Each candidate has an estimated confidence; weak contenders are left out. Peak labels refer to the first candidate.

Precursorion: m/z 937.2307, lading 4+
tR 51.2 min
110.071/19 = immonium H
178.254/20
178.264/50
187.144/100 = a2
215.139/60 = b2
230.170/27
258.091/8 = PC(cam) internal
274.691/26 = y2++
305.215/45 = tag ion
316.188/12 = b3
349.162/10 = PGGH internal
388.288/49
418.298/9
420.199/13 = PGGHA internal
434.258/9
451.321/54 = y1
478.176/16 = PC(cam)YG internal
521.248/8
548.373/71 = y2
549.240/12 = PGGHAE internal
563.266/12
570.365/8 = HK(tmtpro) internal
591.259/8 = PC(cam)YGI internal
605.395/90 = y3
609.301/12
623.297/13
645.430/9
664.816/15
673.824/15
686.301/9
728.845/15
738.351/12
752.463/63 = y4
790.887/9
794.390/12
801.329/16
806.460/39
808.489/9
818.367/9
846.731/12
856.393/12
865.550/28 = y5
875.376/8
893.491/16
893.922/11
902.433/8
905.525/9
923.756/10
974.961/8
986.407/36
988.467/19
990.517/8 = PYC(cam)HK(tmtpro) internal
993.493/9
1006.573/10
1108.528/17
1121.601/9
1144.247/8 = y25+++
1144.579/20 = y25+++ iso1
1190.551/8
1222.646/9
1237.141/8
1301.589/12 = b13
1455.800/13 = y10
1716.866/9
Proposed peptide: TLTPGGHAEHDGQPYC(cam)HK(tmtpro)PC(cam)YGILFGPK(tmtpro), high
PTMs: carbamidomethylation on C16, a TMTpro tag on K18, carbamidomethylation on C20 and a TMTpro tag on K28; Chemical formula: C156[13C]14H255N41[15N]4O46S2; Theoretical neutral mass: 3744.8790 Da; Precursor error: +3.9 ppm; Explained intensity: 54%; Bonds covered: 9 of 27; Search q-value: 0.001; Source protein: Cysteine-rich protein 2 (Crip2, Q9DCT8); Position in protein: 159-186; Neutral mass: 3744.894 Da

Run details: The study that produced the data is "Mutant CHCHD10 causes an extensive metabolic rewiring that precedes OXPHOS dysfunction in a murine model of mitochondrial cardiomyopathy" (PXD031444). The biological material was derived from Mus musculus. Sample conditions: material: heart. enzyme=trypsin. Tandem mass spectra were obtained on Orbitrap Fusion Lumos by means of HCD fragmentation.